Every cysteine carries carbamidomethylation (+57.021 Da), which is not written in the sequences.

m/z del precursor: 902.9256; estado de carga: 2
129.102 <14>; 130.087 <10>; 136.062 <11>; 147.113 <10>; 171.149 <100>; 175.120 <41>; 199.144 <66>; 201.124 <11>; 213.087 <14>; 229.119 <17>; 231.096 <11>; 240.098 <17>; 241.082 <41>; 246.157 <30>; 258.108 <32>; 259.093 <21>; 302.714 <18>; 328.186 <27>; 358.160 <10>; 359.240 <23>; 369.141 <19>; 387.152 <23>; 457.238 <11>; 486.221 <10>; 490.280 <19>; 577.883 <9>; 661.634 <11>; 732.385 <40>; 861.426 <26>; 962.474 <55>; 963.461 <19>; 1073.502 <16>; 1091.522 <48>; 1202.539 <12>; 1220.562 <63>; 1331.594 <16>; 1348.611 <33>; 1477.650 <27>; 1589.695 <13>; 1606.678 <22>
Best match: VVEEQEETENQMLAR (confidence 99%)
Formula: C73H121N21O30S
Precursor error: +3.2 ppm
Explained intensity: 87%
Bond coverage: 12 of 14
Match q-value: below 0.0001
Protein match: Nulp1-pending protein (CELE_K07A12.1, P90919)
Protein positions: 86-100
Neutral mass: 1803.837 Da
Fragment annotation: a2 = 171.149, b2 = 199.144, y10 = 1220.562, y8 = 962.474, y9 = 1091.522, int EE-H2O = 241.082, y1 = 175.120, y6 = 732.385, y11 = 1348.611, int EQ = 258.108, y2 = 246.157, y12 = 1477.650, b3 = 328.186, y7 = 861.426, int EEQ = 387.152, y3 = 359.240, int EE = 259.093, y4 = 490.280, int EEQ-H2O = 369.141, int EQ-H2O = 240.098, int VE = 229.119, y11-NH3 = 1331.594, y9-H2O = 1073.502, int ET-H2O = 213.087, y13-NH3 = 1589.695, y10-H2O = 1202.539, int VE-CO = 201.124, int ET = 231.096, int VEE = 358.160, int VEEQ = 486.221

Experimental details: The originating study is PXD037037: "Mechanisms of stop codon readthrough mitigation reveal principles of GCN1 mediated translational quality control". The study covers Caenorhabditis elegans and Homo sapiens. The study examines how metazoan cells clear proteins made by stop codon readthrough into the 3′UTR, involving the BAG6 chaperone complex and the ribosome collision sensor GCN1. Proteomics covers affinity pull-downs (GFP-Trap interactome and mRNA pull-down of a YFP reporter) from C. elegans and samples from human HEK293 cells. Protease used: trypsin. MS instrument: Q Exactive HF | fragmentation: HCD.